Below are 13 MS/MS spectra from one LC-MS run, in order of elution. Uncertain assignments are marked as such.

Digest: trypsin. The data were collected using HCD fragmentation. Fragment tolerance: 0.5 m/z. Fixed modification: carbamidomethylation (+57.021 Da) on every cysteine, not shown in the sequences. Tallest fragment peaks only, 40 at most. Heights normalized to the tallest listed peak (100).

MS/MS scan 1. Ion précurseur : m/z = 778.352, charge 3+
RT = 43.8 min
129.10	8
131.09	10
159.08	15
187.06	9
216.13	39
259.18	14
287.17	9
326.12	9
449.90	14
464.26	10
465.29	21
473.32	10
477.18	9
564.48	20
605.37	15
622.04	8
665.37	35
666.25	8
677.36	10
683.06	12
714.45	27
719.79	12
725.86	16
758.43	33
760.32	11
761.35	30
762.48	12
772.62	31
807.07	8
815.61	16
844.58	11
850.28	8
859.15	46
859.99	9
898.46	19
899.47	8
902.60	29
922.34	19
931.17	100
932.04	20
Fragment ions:
- y_5, 477.18
- y_6, 605.37
- y_8, 761.35
- y_9, 898.46
- y_9^2, 449.90
- y_12^2, 564.48
- y_13^2, 622.04
- y_14^2, 665.37
- y_16^2, 758.43
- y_18^2, 859.15
- y_19^2, 902.60
- y_20^2, 931.17
- y_24^3, 725.86
- b_2, 159.08
- b_3, 216.13
- b_4, 287.17
- b_6, 473.32
- b_5-H2O, 326.12
- a_2, 131.09
- a_4, 259.18
- b_16^2 or y_22^3, 683.06
- y_17^2 or b_19^2, 815.61
- parent-H2O^3, 772.62
- y_8 isotope, 762.48
- y_9 isotope, 899.47
Interpretation: SAGAGQ[Deamidated]GSSNSVSDTGAHGVQGSSAR, 45% or SAGAGQGSSN[Deamidated]SVSDTGAHGVQGSSAR, 45%
Same sequence; the site is what is uncertain.

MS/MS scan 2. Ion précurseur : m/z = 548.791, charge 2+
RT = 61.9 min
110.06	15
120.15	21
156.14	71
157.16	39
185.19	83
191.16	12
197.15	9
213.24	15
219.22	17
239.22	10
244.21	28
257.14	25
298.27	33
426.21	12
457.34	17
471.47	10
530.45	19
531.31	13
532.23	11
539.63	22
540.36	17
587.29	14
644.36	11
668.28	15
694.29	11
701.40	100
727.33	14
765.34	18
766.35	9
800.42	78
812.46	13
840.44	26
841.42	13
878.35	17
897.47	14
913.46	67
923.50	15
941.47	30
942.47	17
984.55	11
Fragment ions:
- y_1, 156.14
- y_2, 257.14
- b_4, 426.21
- b_7, 727.33
- b_8, 840.44
- b_9, 941.47
- b_2-NH3, 197.15
- b_9-H2O, 923.50
- a_8, 812.46
- parent-H2O^2, 539.63
- immonium H, 110.06
- b_8 isotope, 841.42
- b_9 isotope, 942.47
Interpretation: GRPDLSTLTH, 99%
Share of listed intensity explained: 28%

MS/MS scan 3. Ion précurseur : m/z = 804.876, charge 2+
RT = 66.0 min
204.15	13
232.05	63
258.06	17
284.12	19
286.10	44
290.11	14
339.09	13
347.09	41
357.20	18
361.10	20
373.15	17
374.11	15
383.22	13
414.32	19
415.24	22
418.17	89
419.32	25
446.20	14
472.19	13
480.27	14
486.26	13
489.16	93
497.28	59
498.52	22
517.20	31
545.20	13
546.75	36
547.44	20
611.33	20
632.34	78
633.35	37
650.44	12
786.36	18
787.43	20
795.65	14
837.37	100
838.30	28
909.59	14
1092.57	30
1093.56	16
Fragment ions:
- y_4, 497.28
- y_5, 611.33
- y_7, 837.37
- y_10, 1092.57
- y_10^2, 546.75
- b_2, 232.05
- b_3, 361.10
- b_4, 418.17
- b_5, 517.20
- y_2-NH3, 286.10
- y_3-NH3, 383.22
- y_4-NH3, 480.27
- a_2, 204.15
- a_5, 489.16
- y_7 isotope, 838.30
- y_10 isotope, 1093.56
Interpretation: ACEGVPSAPQ[Deamidated]NPPQR, 70% or ACEGVPSAPQN[Deamidated]PPQR, 25%
Same sequence; the site is what is uncertain.

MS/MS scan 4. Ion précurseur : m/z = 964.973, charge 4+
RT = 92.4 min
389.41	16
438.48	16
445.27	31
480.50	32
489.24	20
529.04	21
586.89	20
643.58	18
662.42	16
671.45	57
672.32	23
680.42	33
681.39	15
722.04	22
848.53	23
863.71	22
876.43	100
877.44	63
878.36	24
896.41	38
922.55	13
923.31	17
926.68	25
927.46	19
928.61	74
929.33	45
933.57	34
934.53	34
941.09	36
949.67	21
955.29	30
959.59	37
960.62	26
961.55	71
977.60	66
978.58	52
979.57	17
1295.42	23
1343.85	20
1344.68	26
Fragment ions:
- y_7, 876.43
- y_12^2, 671.45
- y_17^2, 926.68
- y_24^2, 1295.42
- y_25^2, 1343.85
- y_25^3, 896.41
- y_26^3, 928.61
- b_4, 480.50
- b_6, 680.42
- b_7^2, 389.41
- b_9, 977.60
- b_9^2, 489.24
- b_6-H2O, 662.42
- b_9-H2O, 959.59
- a_8, 848.53
- a_9, 949.67
- y_13^2 or y_5, 722.04
- y_24^3 or y_25-H3PO4^3, 863.71
- b_6 isotope, 681.39
- y_7 isotope, 877.44
- b_9-H2O isotope, 960.62
- b_9 isotope, 978.58
Interpretation: LLRPLSPVTPPPPNSGSKS[Phospho]PQLATPGSSHPGEEECR, 75% or LLRPLSPVTPPPPNSGS[Phospho]KSPQLATPGSSHPGEEECR, 5% or LLRPLSPVTPPPPNS[Phospho]GSKSPQLATPGSSHPGEEECR, 5%
Same sequence; the site is what is uncertain.

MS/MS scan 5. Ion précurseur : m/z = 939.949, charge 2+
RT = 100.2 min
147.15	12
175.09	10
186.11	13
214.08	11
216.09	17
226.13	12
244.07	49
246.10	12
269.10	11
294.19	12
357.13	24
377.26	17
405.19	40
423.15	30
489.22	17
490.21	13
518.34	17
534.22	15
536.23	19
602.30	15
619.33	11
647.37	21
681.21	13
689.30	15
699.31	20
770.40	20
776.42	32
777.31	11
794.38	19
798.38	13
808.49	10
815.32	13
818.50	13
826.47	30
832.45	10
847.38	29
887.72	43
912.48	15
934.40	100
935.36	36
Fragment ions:
- y_1, 175.09
- y_2, 246.10
- y_4, 489.22
- y_5, 602.30
- y_6, 689.30
- y_7, 776.42
- y_8, 847.38
- y_9, 934.40
- y_11^2, 619.33
- y_15^2, 818.50
- b_2, 244.07
- b_3, 357.13
- b_7, 832.45
- b_2-H2O, 226.13
- b_7-NH3, 815.32
- a_2, 216.09
- y_7 isotope, 777.31
- y_9 isotope, 935.36
Interpretation: NEINGNW[Trp->Kynurenin]ISASSINEAR, 85%
Share of listed intensity explained: 51%

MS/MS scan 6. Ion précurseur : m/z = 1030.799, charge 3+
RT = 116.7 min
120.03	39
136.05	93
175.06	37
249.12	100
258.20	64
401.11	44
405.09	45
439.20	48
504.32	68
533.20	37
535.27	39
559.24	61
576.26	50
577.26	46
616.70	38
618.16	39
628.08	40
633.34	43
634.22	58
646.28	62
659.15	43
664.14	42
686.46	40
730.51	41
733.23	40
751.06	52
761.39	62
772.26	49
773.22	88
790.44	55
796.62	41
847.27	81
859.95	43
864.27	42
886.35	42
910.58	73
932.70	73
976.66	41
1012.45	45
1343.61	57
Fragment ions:
- y_1, 175.06
- y_4, 504.32
- y_5, 633.34
- y_6, 761.39
- y_14^2, 859.95
- y_15^2, 910.58
- b_3, 405.09
- b_12^2, 751.06
- a_2, 249.12
- immonium Y, 136.05
Interpretation: LYQECCTIAMTEEVEDEQVKETVER at M+1, 90%
Share of listed intensity explained: 29%

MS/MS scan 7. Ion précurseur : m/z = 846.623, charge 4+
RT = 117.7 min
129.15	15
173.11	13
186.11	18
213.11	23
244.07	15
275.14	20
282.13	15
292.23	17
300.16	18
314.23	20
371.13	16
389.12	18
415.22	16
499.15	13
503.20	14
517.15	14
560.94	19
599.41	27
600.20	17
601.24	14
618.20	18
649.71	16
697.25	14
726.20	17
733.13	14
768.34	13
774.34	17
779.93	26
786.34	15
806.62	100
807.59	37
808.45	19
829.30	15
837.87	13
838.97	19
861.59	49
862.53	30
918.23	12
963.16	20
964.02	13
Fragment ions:
- y_2, 275.14
- y_4, 503.20
- y_6, 808.45
- y_9^2, 599.41
- y_13^2, 806.62
- y_16^2, 963.16
- y_20^3, 779.93
- b_2, 173.11
- b_4, 389.12
- b_5, 517.15
- b_6, 618.20
- b_7, 733.13
- b_10, 918.23
- b_4-H2O, 371.13
- b_5-H2O, 499.15
- b_8-H2O, 786.34
Interpretation: DGDTQTDAGGEPDSLGQQPTDTPYEW[Trp->Kynurenin]DLDKK, 85%
Share of listed intensity explained: 44%

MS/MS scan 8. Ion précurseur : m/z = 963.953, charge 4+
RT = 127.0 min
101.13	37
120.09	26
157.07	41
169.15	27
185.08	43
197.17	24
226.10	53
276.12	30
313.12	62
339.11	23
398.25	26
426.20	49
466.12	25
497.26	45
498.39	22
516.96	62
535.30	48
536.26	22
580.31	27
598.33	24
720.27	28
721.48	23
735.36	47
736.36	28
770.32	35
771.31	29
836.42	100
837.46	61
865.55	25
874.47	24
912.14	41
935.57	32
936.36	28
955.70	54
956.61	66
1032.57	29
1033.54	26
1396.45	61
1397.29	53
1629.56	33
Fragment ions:
- y_5, 535.30
- y_7, 735.36
- y_8, 836.42
- y_9, 935.57
- y_10, 1032.57
- y_10^2, 516.96
- b_2, 185.08
- b_3, 313.12
- b_4, 426.20
- b_5, 497.26
- b_6, 598.33
- b_25^3, 912.14
- b_6-H2O, 580.31
- a_4, 398.25
- a_2 or y_1-H2O, 157.07
- immonium F, 120.09
- y_5 isotope, 536.26
- y_7 isotope, 736.36
- y_8 isotope, 837.46
Interpretation: SPQLATPGSSHPGEEECRN[Deamidated]GYSLMFSPVTSLTTASR, 50% or SPQLATPGSSHPGEEECRNGYSLMFSPVTSLTTASR at M+1, 35%

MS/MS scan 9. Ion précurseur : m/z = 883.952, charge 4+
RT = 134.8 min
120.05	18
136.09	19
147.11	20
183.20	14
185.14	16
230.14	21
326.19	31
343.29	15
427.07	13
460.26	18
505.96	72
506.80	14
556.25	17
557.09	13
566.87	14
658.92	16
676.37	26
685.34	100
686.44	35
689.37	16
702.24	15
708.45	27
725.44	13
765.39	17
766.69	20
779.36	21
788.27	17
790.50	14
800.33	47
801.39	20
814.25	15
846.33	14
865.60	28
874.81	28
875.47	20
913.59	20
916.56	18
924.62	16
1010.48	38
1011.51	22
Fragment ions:
- y_6, 685.34
- y_6^2, 343.29
- y_7, 800.33
- y_8, 913.59
- y_9, 1010.48
- y_9^2, 505.96
- y_10^2, 556.25
- b_2, 230.14
- b_4, 460.26
- b_9^2, 566.87
- b_11^2, 658.92
- b_12^2, 708.45
- b_15^2, 874.81
- b_6-H2O, 702.24
- immonium F, 120.05
- y_6 isotope, 686.44
- y_7 isotope, 801.39
- y_9 isotope, 1011.51
Interpretation: TQETM[Oxidation]LQQRPSVFQGTN[Deamidated]GTSVITPLDPTAQLR at M+1, 75% or TQETM[Oxidation]LQQRPSVFQ[Deamidated]GTNGTSVITPLDPTAQLR at M+1, 5%

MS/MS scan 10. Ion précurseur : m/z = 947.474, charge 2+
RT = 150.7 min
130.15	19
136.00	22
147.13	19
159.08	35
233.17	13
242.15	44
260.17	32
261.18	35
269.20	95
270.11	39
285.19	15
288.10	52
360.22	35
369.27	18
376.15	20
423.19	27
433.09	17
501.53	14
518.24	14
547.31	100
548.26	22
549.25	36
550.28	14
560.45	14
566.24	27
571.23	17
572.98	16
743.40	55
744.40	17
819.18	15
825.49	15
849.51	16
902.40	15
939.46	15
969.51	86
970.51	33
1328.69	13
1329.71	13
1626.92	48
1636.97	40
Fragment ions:
- y_1, 147.13
- y_2, 260.17
- y_4, 547.31
- y_6, 743.40
- y_8, 969.51
- y_11, 1328.69
- b_2, 288.10
- b_4, 566.24
- y_1-NH3, 130.15
- y_2-H2O, 242.15
- b_3-H2O, 433.09
- a_3, 423.19
- immonium Y, 136.00
- y_6 isotope, 744.40
- y_8 isotope, 970.51
- y_11 isotope, 1329.71
Interpretation: WTYDPYVPEPVPW[Trp->Kynurenin]LK, 85%
Share of listed intensity explained: 48%

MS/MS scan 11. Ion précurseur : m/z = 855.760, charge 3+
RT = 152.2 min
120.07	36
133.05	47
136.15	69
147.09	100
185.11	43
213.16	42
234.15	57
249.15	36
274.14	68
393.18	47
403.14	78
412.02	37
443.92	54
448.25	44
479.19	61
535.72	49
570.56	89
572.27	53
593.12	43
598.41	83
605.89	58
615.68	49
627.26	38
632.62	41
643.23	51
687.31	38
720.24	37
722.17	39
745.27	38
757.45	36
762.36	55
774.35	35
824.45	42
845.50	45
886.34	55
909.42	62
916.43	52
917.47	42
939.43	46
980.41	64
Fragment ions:
- y_1, 147.09
- y_2, 234.15
- y_4, 448.25
- y_7, 762.36
- y_8, 909.42
- y_9, 980.41
- y_12^2, 632.62
- b_8, 886.34
- b_6-H2O, 627.26
- b_9-H2O, 939.43
Interpretation: EPTTESLQALCALGLAM[Oxidation]QDATLSK at M+1, 90%
Share of listed intensity explained: 27%

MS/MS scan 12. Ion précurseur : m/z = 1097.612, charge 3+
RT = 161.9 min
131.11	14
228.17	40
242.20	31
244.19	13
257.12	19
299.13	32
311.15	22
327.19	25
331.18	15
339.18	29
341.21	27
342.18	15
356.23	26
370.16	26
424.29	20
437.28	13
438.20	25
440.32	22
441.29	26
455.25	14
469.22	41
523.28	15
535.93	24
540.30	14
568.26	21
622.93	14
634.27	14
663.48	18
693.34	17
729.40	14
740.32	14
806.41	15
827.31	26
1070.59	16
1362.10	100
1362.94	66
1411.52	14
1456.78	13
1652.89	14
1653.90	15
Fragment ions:
- y_2, 244.19
- y_3, 331.18
- y_6, 634.27
- y_10, 1070.59
- y_10^2, 535.93
- y_26^2, 1362.10
- y_27^2, 1411.52
- b_2, 242.20
- b_3, 299.13
- b_4, 370.16
- b_5, 469.22
- b_6, 568.26
- a_5, 441.29
- a_6, 540.30
Interpretation: LQGAVVPPVNGVEIHVDSVLPVPPIEFGVSPK at M+1, 80% or LQGAVVPPVN[Deamidated]GVEIHVDSVLPVPPIEFGVSPK, 5%
The 1 Da shift has two readings: isotope or deamidation.

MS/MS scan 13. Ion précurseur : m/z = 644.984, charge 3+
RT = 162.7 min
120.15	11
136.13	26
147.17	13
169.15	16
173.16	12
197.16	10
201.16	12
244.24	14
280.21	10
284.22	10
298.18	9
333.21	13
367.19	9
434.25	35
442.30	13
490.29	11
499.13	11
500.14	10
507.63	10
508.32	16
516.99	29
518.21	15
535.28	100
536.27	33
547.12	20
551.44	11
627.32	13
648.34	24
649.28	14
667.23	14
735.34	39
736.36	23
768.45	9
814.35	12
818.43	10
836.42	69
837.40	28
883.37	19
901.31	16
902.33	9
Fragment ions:
- y_3, 333.21
- y_4, 434.25
- y_5, 535.28
- y_6, 648.34
- y_7, 735.34
- y_8, 836.42
- y_10^2, 516.99
- b_2, 173.16
- b_6, 667.23
- b_7, 814.35
- b_8, 901.31
- y_8-H2O, 818.43
- y_11-H2O^2, 551.44
- b_8-H2O, 883.37
- immonium F, 120.15
- immonium Y, 136.13
- y_7 isotope, 736.36
- y_8 isotope, 837.40
- b_8 isotope, 902.33
Interpretation: N[Deamidated]GYSLMFSPVTSLTTASR, 98%
Share of listed intensity explained: 64%